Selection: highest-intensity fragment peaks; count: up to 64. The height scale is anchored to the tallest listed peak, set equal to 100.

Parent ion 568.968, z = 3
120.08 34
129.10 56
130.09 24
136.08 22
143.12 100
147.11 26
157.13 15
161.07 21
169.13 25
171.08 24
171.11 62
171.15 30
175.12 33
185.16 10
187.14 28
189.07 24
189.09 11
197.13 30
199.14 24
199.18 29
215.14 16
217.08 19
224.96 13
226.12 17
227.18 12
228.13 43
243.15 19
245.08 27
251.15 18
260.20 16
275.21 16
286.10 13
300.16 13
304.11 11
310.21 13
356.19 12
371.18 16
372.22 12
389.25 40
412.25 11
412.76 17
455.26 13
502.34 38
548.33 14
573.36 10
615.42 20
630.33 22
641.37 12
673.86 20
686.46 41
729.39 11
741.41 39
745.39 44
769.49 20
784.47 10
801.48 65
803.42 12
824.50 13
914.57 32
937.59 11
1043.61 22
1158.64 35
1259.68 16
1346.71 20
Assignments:
147.11  y1+ +K
275.21  y2+ +K
389.25  y3+ +N
502.34  y4+ +L
615.42  y5+ +L
686.46  y6+ +A
801.48  y7+ +D
914.57  y8+ +I
1043.61  y9+ +E
1158.64  y10+ +D
1259.68  y11+ +T
1346.71  y12+ +S
673.86  y12++
171.11  b2+ +VA
228.13  b3+ +G
129.10  y1-H2O+
130.09  y1-NH3+
372.22  y3-NH3+
143.12  a2+
161.07  internal-GM-CO
171.08  internal-ST-H2O
189.07  internal-GM
189.09  internal-ST
199.18  internal-LL-CO
217.08  internal-TD
227.18  internal-LL
243.15  internal-NK
245.08  internal-DE
286.10  internal-STD-H2O
300.16  internal-IDA
304.11  internal-STD
412.25  internal-ALLN
Possible sequences:
#1 VAGMSTDEIDALLNKK [secure, 99%]
Molecular formula: C72H125N19O26S
Calculated monoisotopic mass: 1703.8764 Da
Bond coverage: 14 of 15
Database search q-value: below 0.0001
Measured neutral mass: 1703.882 Da

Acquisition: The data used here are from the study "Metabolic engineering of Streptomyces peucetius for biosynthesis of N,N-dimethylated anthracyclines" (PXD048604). Sample species: Streptomyces peucetius subsp. caesius. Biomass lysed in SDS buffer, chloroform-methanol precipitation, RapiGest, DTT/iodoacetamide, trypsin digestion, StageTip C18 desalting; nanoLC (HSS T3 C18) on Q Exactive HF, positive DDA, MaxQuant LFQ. The peptides result from digestion with trypsin. For these measurements the instrument was Q Exactive HF and fragmentation was done by HCD.